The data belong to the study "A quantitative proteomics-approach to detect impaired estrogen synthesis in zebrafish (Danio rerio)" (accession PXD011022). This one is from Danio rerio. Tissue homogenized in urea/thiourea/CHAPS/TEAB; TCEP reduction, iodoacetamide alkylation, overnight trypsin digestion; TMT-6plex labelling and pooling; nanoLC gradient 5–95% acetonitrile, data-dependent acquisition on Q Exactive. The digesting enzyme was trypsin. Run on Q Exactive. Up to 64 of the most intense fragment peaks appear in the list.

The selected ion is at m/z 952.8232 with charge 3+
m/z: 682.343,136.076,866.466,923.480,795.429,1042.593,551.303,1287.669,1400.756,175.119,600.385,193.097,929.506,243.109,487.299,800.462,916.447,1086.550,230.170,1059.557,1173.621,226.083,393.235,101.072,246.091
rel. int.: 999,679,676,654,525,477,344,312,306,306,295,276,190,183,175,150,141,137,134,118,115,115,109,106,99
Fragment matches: 101.072 [imm(Q)], 136.076 [imm(Y)], 175.119 [y1], 230.170 [whole tag], 243.109 [QN internal], 246.091 [NM internal], 393.235 [b1], 487.299 [y4], 551.303 [b3], 600.385 [y5], 682.343 [b4], 795.429 [b5], 800.462 [y7], 866.466 [b6], 923.480 [b7], 929.506 [y8], 1042.593 [y9], 1086.550 [b8], 1173.621 [y10], 1287.669 [y11], 1400.756 [y12]
Top candidate: [TMT6plex]-YSAMLAGYQNQINMLEAELAQLR
Posterior probability: 99%
Cleavages seen: 16 of 22; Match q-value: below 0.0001; Protein: Keratin 94 (krt94, Q05AL9); Location: 347-369; Precursor neutral mass: 2855.448 Da; Residues the ladder does not order: S2-A3, Q9-Q11, A17-E18, A20-L22